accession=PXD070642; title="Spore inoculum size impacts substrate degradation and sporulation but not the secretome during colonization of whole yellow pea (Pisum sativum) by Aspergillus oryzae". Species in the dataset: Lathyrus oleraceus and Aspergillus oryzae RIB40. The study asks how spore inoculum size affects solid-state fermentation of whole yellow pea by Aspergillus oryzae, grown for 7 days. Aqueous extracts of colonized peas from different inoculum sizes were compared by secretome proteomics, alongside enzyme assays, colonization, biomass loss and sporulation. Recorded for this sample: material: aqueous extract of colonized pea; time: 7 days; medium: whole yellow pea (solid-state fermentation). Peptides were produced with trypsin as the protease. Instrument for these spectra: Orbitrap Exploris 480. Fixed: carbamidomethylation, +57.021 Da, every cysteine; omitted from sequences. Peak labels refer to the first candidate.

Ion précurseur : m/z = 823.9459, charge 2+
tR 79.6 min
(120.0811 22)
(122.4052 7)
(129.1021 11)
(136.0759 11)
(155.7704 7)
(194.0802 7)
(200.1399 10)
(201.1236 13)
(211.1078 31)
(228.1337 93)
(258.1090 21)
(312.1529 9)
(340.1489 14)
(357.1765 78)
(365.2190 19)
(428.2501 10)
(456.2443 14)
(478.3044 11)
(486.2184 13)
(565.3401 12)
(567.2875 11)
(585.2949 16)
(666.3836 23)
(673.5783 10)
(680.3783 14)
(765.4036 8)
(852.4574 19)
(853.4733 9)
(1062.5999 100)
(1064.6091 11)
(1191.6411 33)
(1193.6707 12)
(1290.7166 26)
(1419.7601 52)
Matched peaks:
y3 +FAK	365.2190
y4 +I	478.3044
y5 +S	565.3401
y6 +T	666.3836
y7 +W	852.4574
y9 +PI	1062.5999
y10 +E	1191.6411
y11 +V	1290.7166
y12 +E	1419.7601
b2 +VQ	228.1337
b3 +E	357.1765
b4 +V	456.2443
b5 +E	585.2949
y1-H2O	129.1021
y2-NH3	201.1236
y13-H2O^2	765.4036
b2-NH3	211.1078
b3-NH3	340.1489
b5-H2O	567.2875
a2	200.1399
a4	428.2501
QE internal	258.1090
QEVE internal	486.2184
Imm-F	120.0811
Top candidate: VQEVEPIWTSIFAK
Estimated confidence: 99%
Chemical formula: C78H119N17O22; Mass error: +3.5 ppm; Protein's organism: Aspergillus oryzae; Neutral mass: 1645.877 Da; Order taken from the database: V1-Q2, P6-I7, F12-K14